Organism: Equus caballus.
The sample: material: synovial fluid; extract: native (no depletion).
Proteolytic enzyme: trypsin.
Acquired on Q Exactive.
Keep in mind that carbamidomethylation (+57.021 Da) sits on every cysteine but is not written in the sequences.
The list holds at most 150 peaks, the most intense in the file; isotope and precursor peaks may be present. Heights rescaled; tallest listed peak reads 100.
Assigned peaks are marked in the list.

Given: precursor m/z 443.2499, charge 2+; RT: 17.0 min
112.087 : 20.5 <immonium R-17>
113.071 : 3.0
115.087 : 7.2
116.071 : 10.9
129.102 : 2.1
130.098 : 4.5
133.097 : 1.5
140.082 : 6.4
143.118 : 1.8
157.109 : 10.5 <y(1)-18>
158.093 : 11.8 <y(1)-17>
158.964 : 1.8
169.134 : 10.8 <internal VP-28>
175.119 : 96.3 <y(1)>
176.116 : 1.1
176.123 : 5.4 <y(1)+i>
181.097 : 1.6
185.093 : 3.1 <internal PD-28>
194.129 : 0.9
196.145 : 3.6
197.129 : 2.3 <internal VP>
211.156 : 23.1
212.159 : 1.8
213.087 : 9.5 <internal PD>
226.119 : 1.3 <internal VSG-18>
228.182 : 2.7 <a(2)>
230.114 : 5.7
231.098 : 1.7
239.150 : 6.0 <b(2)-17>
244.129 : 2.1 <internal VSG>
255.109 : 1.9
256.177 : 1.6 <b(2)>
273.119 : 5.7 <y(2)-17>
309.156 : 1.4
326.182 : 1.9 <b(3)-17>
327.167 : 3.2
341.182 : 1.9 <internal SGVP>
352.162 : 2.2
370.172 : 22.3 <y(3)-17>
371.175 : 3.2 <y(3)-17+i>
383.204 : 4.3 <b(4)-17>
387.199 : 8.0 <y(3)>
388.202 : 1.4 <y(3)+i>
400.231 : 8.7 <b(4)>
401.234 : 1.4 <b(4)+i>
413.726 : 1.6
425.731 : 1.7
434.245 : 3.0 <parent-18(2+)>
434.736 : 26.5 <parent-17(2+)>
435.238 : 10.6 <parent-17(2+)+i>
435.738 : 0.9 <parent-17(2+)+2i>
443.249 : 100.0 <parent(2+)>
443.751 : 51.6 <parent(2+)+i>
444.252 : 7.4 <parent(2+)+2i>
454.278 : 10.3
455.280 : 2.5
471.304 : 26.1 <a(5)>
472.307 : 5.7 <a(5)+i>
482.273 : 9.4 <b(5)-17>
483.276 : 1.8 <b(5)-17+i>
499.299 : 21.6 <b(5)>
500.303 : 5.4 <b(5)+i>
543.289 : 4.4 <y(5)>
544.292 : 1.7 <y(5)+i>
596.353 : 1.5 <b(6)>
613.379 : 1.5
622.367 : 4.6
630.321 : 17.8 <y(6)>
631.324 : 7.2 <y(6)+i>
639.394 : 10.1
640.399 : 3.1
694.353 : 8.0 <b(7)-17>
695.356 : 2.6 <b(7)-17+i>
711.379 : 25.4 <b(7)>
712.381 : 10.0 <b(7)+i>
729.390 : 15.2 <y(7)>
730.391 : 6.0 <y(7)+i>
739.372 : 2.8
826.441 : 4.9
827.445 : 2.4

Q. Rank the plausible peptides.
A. RVSGVPDR
Certainty: 0.99

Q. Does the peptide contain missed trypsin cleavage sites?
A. Cleavage did not occur after R1; the total is 1.

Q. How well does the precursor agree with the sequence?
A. The mass error is +2.7 ppm, as the calculated m/z is 443.2487.

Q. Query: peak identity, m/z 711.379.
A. m/z 711.379 corresponds to b(7), i.e. the first 7 residues (RVSGVPD), charge 1+.

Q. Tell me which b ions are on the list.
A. b2, b4, b5, b6 and b7.